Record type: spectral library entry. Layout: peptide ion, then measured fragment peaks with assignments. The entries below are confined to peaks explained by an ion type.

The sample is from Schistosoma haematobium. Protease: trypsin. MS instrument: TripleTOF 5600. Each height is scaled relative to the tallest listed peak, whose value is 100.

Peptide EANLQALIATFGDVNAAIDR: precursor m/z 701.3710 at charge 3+
86.098 41 immonium L/I
120.082 25 immonium F
173.089 8 a2
175.120 20 y1
186.090 7 internal AN
201.088 8 b2
201.122 11 internal ID-CO
227.178 8 internal LI
229.118 11 internal ID
257.127 8 internal NAA
290.151 18 y2
297.119 33 b3-H2O
313.190 12 internal LQA
315.134 9 b3
320.126 9 internal FGD
403.229 16 y3
410.206 17 b4-H2O
428.233 10 y8-H2O²⁺
474.269 31 y4
538.273 15 b5-H2O
545.306 34 y5
546.318 8 y5 iso1
556.288 13 b5
609.308 23 b6-H2O
627.315 30 b6
659.353 64 y6
672.850 9 y13-H2O²⁺
722.384 19 b7-H2O
723.372 22 b7-NH3
740.392 10 b7
740.411 13 y7-H2O
741.405 17 y7-NH3
758.421 57 y7
836.449 11 b8-NH3
853.485 17 b8
873.437 21 y8
907.493 9 b9-NH3
912.456 7 y9-H2O
924.525 13 b9
930.474 100 y9
1008.550 7 b10-NH3
1025.574 11 b10
1077.538 57 y10
1178.599 15 y11
1231.637 16 y12-H2O
1249.625 7 y12
Probability correct: 99%

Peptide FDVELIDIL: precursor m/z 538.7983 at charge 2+
86.096 100 immonium L/I
120.082 33 immonium F
132.102 34 y1
235.107 12 a2
245.191 11 y2
263.103 42 b2
334.181 9 a3
342.206 33 y3-H2O
344.147 32 internal DVE
356.218 13 internal ELI
362.176 31 b3
455.287 10 y4-H2O
463.219 11 a4
471.246 10 internal ELID
473.196 7 b4-H2O
491.220 49 b4
576.303 23 a5
586.282 6 b5-H2O
604.301 22 b5
717.387 29 b6
814.403 5 b7-H2O
832.412 33 b7
945.507 8 b8
Probability correct: 99%